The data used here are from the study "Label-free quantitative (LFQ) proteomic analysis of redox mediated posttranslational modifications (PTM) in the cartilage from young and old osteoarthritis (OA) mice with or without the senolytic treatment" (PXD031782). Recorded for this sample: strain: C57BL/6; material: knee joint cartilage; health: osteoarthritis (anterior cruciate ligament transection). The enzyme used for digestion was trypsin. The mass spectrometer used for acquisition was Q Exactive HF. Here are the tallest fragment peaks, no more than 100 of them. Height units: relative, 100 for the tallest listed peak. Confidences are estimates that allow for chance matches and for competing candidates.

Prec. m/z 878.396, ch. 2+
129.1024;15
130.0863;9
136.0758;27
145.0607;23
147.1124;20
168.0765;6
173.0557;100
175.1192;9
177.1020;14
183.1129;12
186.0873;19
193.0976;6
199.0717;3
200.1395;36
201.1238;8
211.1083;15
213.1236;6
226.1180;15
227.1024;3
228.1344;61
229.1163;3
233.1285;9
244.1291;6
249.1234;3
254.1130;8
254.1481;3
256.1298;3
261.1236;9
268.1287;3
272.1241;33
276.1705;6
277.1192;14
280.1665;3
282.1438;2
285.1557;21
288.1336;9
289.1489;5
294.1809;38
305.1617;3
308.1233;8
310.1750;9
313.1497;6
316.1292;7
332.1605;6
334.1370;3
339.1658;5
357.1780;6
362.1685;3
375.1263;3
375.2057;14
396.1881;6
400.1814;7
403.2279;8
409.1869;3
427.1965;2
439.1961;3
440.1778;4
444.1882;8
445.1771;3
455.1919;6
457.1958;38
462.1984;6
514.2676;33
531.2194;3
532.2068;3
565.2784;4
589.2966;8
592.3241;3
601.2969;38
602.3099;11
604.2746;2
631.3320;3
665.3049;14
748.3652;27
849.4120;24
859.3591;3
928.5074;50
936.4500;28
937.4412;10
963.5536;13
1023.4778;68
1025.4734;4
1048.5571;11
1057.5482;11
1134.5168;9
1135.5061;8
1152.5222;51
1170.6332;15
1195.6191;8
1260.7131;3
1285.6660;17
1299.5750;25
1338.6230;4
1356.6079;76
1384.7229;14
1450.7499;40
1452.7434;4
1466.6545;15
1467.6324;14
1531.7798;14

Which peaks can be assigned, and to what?
147.1124 is y1 +K | 294.1809 is y2 +F | 514.2676 is y4 +GY | 601.2969 is y5 +S | 748.3652 is y6 +F | 849.4120 is y7 +T | 936.4500 is y8 +S | 1023.4778 is y9 +S | 1152.5222 is y10 +E | 1299.5750 is y11 +F | 1356.6079 is y12 +G | 173.0557 is b1 +(carb)-E | 272.1241 is b2 +V | 400.1814 is b3 +Q | 604.2746 is b5 +GF | 129.1024 is y1-H2O | 130.0863 is y1-NH3 | 276.1705 is y2-H2O | 1134.5168 is y10-H2O | 1466.6545 is y13-H2O | 1467.6324 is y13-NH3 | 254.1130 is b2-H2O | 439.1961 is b4-H2O | 440.1778 is b4-NH3 | 145.0607 is a1 | 244.1291 is a2 | 186.0873 is int QG | 200.1395 is int VQ-CO | 228.1344 is int VQ | 249.1234 is int TF | 277.1192 is int FE | 285.1557 is int VQG | 308.1233 is int SGY | 316.1292 is int GFE-H2O | 334.1370 is int GFE | 455.1919 is int FSGY | 462.1984 is int QGFE | 136.0758 is Imm-Y

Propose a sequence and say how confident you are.
(carb)-EVQGFESSTFSGYFK, 90%

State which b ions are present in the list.
b1, b2, b3 and b5.

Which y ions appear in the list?
y1, y2, y4, y5, y6, y7, y8, y9, y10, y11 and y12.

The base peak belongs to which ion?
The ion b1 gives the peak at m/z 173.0557; it corresponds to the first residue (E), charge 1+.

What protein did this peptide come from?
Gelsolin (Gsn, P13020), residues 146 to 160.